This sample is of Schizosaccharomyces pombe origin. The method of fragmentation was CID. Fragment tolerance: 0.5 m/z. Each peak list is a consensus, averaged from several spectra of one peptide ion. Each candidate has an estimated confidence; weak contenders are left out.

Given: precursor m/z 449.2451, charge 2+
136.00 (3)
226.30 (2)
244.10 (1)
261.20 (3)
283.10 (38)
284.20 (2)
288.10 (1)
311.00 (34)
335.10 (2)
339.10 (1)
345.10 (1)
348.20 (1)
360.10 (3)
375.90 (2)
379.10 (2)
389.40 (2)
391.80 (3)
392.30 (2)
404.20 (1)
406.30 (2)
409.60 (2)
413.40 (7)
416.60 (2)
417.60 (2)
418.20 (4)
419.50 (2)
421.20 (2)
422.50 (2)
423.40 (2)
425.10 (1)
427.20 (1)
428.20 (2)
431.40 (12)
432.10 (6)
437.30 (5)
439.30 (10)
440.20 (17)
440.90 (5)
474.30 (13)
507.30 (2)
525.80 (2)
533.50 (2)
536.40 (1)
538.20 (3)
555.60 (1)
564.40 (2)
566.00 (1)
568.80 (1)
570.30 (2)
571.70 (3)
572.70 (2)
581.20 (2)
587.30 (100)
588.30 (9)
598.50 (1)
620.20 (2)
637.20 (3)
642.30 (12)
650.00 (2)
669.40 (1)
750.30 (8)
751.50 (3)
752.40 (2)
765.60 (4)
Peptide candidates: {"FYLNVNK": "firm, 99%"}
Backbone bonds with an ion: 5 of 6 | Source protein: D-serine dehydratase (SPAC1039.06, Q9US35) | Species: Schizosaccharomyces pombe
Explained peaks:
136.00 → Imm-Y
261.20 → y2
283.10 → a2
311.00 → b2
360.10 → y3
375.90 → y6²⁺
440.20 → precursor-H2O²⁺
474.30 → y4
538.20 → b4
587.30 → y5
588.30 → y5 isotope
620.20 → b5-NH3
637.20 → b5
750.30 → y6